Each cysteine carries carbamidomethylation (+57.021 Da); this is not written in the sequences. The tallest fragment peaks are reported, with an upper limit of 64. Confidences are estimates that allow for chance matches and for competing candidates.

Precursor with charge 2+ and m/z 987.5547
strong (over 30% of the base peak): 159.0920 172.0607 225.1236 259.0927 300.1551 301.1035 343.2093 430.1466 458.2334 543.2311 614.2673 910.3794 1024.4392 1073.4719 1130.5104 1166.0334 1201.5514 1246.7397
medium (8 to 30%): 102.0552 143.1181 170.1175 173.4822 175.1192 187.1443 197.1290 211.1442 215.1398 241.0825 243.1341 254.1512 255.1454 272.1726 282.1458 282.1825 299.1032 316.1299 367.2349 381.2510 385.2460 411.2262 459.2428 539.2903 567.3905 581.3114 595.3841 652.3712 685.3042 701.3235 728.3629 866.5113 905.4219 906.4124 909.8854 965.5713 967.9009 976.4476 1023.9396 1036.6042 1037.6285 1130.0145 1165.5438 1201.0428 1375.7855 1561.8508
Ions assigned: y3 +TYK (411.2262) | y4 +Q (539.2903) | y5 +L (652.3712) | y6 +K[+86.0368] (866.5113) | y7 +V (965.5713) | y8 +A (1036.6042) | y10 +PL (1246.7397) | y11 +E (1375.7855) | y12 +W (1561.8508) | b2 +EL (243.1341) | b3 +G (300.1551) | b6 +IWE (728.3629) | b2-H2O (225.1236) | b3-H2O (282.1458) | b5-H2O (581.3114) | a1 (102.0552) | a2 (215.1398) | int PLA (282.1825) | int PLAV (381.2510) | int AVK[+86.0368] (385.2460) | int PLAVK[+86.0368] (595.3841) | immonium W (159.0920)
Putative peptide: ELGIWEPLAVK[+86.0368]LQTYK [90%]
Modified residues: hydroxyisobutyrylation on K11
Molecular formula: C94H148N20O26
Precursor error: +3.8 ppm
Explained intensity: 27%
Bonds covered: 11 of 15
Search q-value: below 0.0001
Protein match: T-complex protein 1 subunit gamma (Cct3, P80318)
Position in protein: 492-507

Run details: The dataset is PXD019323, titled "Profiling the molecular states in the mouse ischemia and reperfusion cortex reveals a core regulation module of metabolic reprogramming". The sample derives from Mus musculus. Protease used: trypsin. Data were collected with HCD fragmentation on Q Exactive Plus.